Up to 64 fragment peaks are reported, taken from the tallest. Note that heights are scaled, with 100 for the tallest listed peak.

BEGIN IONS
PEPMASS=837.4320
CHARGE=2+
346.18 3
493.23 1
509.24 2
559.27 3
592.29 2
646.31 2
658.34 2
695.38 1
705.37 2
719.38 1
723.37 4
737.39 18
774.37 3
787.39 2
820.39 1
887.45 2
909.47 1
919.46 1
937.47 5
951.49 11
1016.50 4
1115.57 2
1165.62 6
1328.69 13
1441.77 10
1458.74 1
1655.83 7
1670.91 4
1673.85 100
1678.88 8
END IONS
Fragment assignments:
ion	m/z
b3	346.18
internal-YK(hib)D	493.23
b4	509.24
a5	695.38
b5-H2O	705.37
y6-H2O	719.38
b5	723.37
y6	737.39
b6-H2O	820.39
a7	909.47
b7-H2O	919.46
b7	937.47
y8	951.49
y9	1165.62
y10	1328.69
y11	1441.77
p	1673.85
Rank 1: TMIYK(hib)DVPENLHK
Certainty: 40%
Next best: another sequence or form - 60%

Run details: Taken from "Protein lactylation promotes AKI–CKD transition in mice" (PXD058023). Sampled organism(s): Mus musculus. Sample details: material: kidney. Peptides were generated by digestion with trypsin. The measurements were made on timsTOF Pro. Fragments with a clear isotope pattern were recalculated as singly charged ions.